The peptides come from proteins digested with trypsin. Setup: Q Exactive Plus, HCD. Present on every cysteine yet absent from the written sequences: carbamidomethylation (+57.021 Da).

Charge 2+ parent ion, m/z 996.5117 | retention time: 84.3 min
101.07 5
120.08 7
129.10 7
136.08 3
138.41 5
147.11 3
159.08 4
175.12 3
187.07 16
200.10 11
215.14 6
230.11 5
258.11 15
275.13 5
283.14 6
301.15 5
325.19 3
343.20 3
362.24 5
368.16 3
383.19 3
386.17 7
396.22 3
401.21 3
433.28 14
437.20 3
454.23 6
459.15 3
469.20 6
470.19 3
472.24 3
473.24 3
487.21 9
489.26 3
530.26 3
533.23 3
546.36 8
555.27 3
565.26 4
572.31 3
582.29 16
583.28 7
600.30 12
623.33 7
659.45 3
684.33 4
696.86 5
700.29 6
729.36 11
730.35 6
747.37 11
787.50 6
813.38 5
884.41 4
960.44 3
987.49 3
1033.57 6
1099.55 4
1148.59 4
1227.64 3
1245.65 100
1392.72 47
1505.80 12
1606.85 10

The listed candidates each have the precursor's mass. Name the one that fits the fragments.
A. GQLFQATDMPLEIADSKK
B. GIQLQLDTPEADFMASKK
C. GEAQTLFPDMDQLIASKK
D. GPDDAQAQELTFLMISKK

C, which is GEAQTLFPDMDQLIASKK.

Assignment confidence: very strong, 99%
Assignments: 101.07 (imm(Q)), 120.08 (imm(F)), 129.10 (y1-H2O), 147.11 (y1), 159.08 (a2), 187.07 (b2), 200.10 (int. AQ), 215.14 (int. TL), 230.11 (a3), 258.11 (b3), 283.14 (int. AQT-H2O), 301.15 (int. AQT), 325.19 (int. QTL-H2O), 343.20 (int. QTL), 362.24 (y3), 368.16 (b4-H2O), 386.17 (b4), 433.28 (y4), 459.15 (int. PDMD), 469.20 (b5-H2O), 470.19 (b5-NH3), 473.24 (int. LFPD), 487.21 (b5), 546.36 (y5), 582.29 (b6-H2O), 600.30 (b6), 623.33 (y11++), 659.45 (y6), 696.86 (y12++), 700.29 (int. PDMDQL), 729.36 (b7-H2O), 747.37 (b7), 787.50 (y7), 1033.57 (y9), 1148.59 (y10), 1227.64 (y11-H2O), 1245.65 (y11), 1392.72 (y12), 1505.80 (y13), 1606.85 (y14)